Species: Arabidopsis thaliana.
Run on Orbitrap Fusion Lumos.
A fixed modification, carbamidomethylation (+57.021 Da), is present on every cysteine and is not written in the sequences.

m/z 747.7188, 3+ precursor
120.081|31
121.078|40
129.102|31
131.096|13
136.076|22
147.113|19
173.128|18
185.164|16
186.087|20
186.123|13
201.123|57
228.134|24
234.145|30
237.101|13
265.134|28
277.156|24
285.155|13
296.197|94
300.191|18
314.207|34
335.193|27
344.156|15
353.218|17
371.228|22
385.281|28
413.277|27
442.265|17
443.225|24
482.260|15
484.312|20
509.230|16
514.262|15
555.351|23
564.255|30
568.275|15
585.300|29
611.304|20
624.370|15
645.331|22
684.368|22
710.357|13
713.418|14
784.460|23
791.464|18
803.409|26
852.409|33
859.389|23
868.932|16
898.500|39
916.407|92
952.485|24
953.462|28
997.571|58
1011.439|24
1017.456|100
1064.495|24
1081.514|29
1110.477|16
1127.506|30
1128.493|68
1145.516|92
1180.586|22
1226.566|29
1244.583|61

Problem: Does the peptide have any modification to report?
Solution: Yes, record oxidation on M17.

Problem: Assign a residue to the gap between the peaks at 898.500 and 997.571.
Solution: Observed difference: 99.071. Matching residue: valine (V). Residue mass: 99.068.

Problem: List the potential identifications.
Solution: LSLVAASAANVVQTGTM[Oxidation]EFTSK (confidence 99%)

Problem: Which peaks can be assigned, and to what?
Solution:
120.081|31 imm. F
121.078|40 ?
129.102|31 y(1)-H2O
131.096|13 ?
136.076|22 ?
147.113|19 y(1)
173.128|18 a(2)
185.164|16 ?
186.087|20 AN internal
186.123|13 ?
201.123|57 b(2)
228.134|24 VQ internal
234.145|30 y(2)
237.101|13 ?
265.134|28 ?
277.156|24 ?
285.155|13 ANV internal
296.197|94 b(3)-H2O
300.191|18 SLV internal
314.207|34 b(3)
335.193|27 y(3)
344.156|15 SAAN internal
353.218|17 ?
371.228|22 SLVA internal
385.281|28 a(4)
413.277|27 b(4)
442.265|17 ?
443.225|24 ?
482.260|15 y(4)
484.312|20 b(5)
509.230|16 y(9)++
514.262|15 ?
555.351|23 b(6)
564.255|30 y(10)-H2O++
568.275|15 ?
585.300|29 ?
611.304|20 y(5)
624.370|15 b(7)-H2O
645.331|22 ?
684.368|22 ?
710.357|13 ?
713.418|14 b(8)
784.460|23 b(9)
791.464|18 ?
803.409|26 ?
852.409|33 y(8)-CH4SO
859.389|23 y(7)
868.932|16 ?
898.500|39 b(10)
916.407|92 y(8)
952.485|24 ?
953.462|28 y(9)-CH4SO
997.571|58 b(11)
1011.439|24 ?
1017.456|100 y(9)
1064.495|24 ?
1081.514|29 y(10)-CH4SO
1110.477|16 ?
1127.506|30 y(10)-H2O
1128.493|68 y(10)-NH3
1145.516|92 y(10)
1180.586|22 y(11)-CH4SO
1226.566|29 y(11)-H2O
1244.583|61 y(11)

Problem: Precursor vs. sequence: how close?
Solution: Error in ppm: -0.6 (calculated m/z 747.7192).

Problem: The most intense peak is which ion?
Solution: The ion y(9) gives the peak at m/z 1017.456; it corresponds to the last 9 residues (TGTMEFTSK), charge 1+.